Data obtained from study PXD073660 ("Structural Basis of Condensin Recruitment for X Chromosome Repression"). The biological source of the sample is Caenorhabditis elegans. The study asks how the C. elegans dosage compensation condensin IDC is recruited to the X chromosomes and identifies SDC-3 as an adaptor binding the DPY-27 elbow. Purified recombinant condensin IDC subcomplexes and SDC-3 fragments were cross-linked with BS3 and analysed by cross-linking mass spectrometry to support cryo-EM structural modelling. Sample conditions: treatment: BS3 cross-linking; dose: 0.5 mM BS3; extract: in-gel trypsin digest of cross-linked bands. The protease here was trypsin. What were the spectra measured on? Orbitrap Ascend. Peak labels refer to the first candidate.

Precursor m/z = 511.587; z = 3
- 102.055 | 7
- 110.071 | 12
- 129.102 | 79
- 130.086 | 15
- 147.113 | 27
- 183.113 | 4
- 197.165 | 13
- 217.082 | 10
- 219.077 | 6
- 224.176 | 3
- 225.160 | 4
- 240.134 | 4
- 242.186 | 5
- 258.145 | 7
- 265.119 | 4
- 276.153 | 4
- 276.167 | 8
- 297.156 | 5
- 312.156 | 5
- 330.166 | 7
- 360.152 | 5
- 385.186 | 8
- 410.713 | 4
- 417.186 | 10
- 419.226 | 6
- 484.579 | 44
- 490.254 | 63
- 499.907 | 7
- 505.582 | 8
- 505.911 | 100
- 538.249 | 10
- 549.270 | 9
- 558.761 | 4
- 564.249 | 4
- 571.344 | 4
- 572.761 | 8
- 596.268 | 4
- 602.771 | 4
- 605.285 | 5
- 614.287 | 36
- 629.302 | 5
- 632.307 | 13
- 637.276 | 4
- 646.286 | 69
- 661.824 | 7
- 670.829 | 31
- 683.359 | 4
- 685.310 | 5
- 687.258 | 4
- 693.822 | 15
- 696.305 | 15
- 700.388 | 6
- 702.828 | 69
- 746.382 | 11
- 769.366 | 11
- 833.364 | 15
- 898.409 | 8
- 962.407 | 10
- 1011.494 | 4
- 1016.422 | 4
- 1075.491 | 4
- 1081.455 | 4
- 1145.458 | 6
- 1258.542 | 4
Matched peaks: 147.11 -> y1 +K, 276.15 -> y2 +E, 549.27 -> y4 +C[Carbamidomethyl]L, 696.31 -> y5 +M[Oxidation], 833.36 -> y6 +H, 417.19 -> y6²⁺, 962.41 -> y7 +E, 1075.49 -> y8 +L, 538.25 -> y8²⁺, 602.77 -> y9²⁺ +E, 646.29 -> y10²⁺ +S, 702.83 -> y11²⁺ +L, 242.19 -> b2 +KL, 571.34 -> b5 +SEL, 700.39 -> b6 +E, 419.23 -> b7²⁺ +H, 572.76 -> b9²⁺ +M[Oxidation]C[Carbamidomethyl], 629.30 -> b10²⁺ +L, 693.82 -> b11²⁺ +E, 129.10 -> y1-H2O, 130.09 -> y1-NH3, 258.15 -> y2-H2O, 632.31 -> y5-CH4SO, 769.37 -> y6-CH4SO, 385.19 -> y6-CH4SO²⁺, 898.41 -> y7-CH4SO, 1011.49 -> y8-CH4SO, 614.29 -> y10-CH4SO²⁺, 637.28 -> y10-H2O²⁺, 670.83 -> y11-CH4SO²⁺, 224.18 -> b2-H2O, 225.16 -> b2-NH3, 683.36 -> b6-NH3, 410.71 -> b7-NH3²⁺, 564.25 -> b9-NH3²⁺, 685.31 -> b11-NH3²⁺, 490.25 -> p-CH4SO³⁺, 505.58 -> p-H2O³⁺, 505.91 -> p-NH3³⁺, 217.08 -> internal-SE, 312.16 -> internal-LSE-H2O, 330.17 -> internal-LSE, 102.06 -> imm E, 110.07 -> imm H
Proposed peptide: KLSELEHM[Oxidation]C[Carbamidomethyl]LEK (near certain, 99%)
Modifications: oxidation on M8 and carbamidomethylation on C9
Molecular formula: C64H109N17O22S2
Calculated monoisotopic mass: 1531.7375 Da
Bond coverage: 11 of 11
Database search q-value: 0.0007
Protein's organism: Caenorhabditis elegans
Residues whose order the peaks leave open: none